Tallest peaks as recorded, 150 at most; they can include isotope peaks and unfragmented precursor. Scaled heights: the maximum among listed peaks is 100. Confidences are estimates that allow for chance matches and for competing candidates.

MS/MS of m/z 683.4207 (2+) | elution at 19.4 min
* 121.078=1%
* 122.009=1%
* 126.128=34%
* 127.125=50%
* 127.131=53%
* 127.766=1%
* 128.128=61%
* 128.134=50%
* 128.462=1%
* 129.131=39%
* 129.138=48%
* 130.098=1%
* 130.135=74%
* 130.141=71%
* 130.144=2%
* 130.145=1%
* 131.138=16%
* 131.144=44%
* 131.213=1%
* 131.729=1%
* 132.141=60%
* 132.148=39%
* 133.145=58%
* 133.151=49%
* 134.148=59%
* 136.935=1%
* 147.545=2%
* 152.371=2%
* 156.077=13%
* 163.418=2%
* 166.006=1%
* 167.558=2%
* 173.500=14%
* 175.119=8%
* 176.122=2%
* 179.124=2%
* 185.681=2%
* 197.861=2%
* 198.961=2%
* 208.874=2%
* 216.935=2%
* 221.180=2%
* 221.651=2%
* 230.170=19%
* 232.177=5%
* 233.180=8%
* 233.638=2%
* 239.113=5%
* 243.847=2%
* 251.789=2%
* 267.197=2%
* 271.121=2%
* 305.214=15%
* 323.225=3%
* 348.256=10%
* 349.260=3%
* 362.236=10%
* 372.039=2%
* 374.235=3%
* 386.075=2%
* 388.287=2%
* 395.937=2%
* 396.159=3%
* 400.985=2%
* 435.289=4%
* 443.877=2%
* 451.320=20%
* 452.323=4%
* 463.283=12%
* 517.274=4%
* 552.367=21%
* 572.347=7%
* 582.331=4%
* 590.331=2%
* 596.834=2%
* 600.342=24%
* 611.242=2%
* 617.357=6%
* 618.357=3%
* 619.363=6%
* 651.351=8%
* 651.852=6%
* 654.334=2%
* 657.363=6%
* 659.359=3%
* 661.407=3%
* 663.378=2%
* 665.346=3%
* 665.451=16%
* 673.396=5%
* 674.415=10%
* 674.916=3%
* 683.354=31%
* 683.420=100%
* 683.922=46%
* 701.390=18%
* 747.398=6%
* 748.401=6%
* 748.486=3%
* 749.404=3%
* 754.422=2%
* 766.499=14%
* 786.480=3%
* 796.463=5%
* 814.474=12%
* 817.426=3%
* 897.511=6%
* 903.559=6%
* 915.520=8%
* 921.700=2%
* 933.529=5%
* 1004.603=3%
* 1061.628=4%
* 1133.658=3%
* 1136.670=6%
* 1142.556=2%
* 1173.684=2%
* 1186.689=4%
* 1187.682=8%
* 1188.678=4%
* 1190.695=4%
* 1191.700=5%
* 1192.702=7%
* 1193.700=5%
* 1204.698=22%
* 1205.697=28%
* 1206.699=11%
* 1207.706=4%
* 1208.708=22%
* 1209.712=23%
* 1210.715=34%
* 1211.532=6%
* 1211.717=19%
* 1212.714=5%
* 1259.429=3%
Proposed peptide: [TMTpro]-GTHTLTK[TMTpro], confident, 99%
Calculated monoisotopic mass: 1364.8273 Da
Share of listed intensity explained: 71%
From protein: Cystatin-C (Cst3, P14841)
Observed mass: 1364.827 Da
Annotated peaks: reporter at 126.128, reporter at 127.125, reporter at 127.131, reporter at 128.128, reporter at 128.134, reporter at 129.131, reporter at 129.138, reporter at 130.135, reporter at 130.141, reporter at 130.144, reporter at 130.145, reporter at 131.138, reporter at 131.144, reporter at 132.141, reporter at 132.148, reporter at 133.145, reporter at 133.151, reporter at 134.148, cleaved tag at 305.214, b1+ at 362.236, a2+ at 435.289, y1+ at 451.320, y1+ isotope at 452.323, b2+ at 463.283, y2+ at 552.367, a3+ at 572.347, b3-H2O+ at 582.331, b3+ at 600.342, y3+ at 665.451, a4+ at 673.396, parent-H2O++ at 674.415, parent-H2O++ isotope at 674.916, parent++ at 683.420, parent++ isotope at 683.922, b4+ at 701.390, y4-H2O+ at 748.486, y4+ at 766.499, a5+ at 786.480, b5-H2O+ at 796.463, b5+ at 814.474, b6-H2O+ at 897.511, y5+ at 903.559, b6+ at 915.520, y6+ at 1004.603

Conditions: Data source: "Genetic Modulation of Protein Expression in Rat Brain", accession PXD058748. organism=Rattus norvegicus. Conditions of this sample: material: whole brain. Proteins were proteolysed with trypsin. Recorded with HCD fragmentation (instrument: Orbitrap Fusion).